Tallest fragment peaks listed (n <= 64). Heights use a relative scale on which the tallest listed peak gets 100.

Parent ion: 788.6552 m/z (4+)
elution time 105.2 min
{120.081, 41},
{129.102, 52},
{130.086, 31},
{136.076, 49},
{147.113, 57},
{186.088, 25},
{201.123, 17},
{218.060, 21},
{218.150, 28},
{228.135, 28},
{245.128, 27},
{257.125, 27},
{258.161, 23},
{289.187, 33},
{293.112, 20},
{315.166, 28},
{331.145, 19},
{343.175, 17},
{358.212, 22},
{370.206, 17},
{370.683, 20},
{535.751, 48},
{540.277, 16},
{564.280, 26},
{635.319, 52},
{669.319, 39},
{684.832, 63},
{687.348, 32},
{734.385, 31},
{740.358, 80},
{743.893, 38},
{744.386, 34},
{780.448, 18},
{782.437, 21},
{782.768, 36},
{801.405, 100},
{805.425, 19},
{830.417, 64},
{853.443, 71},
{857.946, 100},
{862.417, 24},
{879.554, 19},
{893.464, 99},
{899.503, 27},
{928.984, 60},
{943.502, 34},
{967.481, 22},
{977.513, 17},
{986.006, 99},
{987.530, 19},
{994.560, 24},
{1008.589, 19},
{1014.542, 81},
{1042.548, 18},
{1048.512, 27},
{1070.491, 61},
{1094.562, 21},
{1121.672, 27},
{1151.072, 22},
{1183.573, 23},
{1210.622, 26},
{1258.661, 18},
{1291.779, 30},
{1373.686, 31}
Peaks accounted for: 147.11 [y1] | 564.28 [y6] | 635.32 [y7] | 734.39 [y8] | 805.43 [y9] | 1048.51 [y11] | 830.42 [b8] | 943.50 [b9] | 1014.54 [b10] | 1258.66 [b12] | 129.10 [y1-H2O] | 130.09 [y1-NH3] | 245.13 [y5-H2O++] | 120.08 [b2-NH3++] | 1094.56 [b11-NH3] | 857.95 [b16-H2O++] | 228.14 [int(LGG)] | 331.15 [int(AGAM)] | 358.21 [int(PFI)] | 370.21 [int(QAVA)]
Peptide matches:
- RVSMELGGLAPFIVFDSANVDQAVAGAMASK (highly likely)
Mods: none
Molecular formula: C138H223N37O43S2
Calculated mass: 3150.5842 Da
Protein match: Succinate-semialdehyde dehydrogenase, mitochondrial (Aldh5a1, Q8BWF0)
Protein positions: 290-320
Species: Mus musculus
Neutral mass: 3150.592 Da

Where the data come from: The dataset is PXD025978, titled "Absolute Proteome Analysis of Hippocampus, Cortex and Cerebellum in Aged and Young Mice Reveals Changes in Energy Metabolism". This sample is of Mus musculus origin. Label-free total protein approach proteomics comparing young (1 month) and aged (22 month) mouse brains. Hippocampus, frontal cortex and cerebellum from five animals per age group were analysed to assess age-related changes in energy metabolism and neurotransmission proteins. Recorded for this sample: strain: C57BL/10J; extract: SDS lysate, MED FASP LysC and trypsin digest. The peptides result from digestion with trypsin. Peptides were fragmented with HCD and the spectra were recorded on Q Exactive HF.